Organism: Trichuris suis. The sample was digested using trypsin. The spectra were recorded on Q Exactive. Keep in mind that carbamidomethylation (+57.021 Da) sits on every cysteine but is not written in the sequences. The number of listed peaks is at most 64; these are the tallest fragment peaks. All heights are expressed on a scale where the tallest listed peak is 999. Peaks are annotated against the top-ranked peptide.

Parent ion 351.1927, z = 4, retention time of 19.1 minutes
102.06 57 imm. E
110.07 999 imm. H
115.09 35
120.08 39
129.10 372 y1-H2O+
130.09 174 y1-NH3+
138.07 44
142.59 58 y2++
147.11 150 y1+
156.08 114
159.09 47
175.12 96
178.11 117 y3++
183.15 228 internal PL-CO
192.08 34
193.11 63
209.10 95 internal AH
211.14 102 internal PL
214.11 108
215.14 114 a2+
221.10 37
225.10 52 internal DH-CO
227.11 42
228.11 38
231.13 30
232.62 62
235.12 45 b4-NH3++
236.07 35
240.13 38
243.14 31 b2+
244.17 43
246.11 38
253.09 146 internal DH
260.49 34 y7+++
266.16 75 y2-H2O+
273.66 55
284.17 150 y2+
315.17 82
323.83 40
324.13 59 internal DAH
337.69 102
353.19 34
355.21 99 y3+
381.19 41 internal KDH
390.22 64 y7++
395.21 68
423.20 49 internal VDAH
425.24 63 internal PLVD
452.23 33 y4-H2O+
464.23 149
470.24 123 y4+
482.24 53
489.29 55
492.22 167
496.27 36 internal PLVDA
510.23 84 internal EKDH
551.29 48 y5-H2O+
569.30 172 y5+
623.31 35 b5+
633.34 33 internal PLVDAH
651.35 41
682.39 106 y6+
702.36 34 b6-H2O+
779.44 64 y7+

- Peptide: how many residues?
  12 residues in total.

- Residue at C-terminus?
  Residue: lysine (K).

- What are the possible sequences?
  IEKDHPLVDAHK, probability 99%

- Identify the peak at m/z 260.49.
  m/z 260.49 is labelled y7+++, which refers to the last 7 residues (PLVDAHK), charge 3+.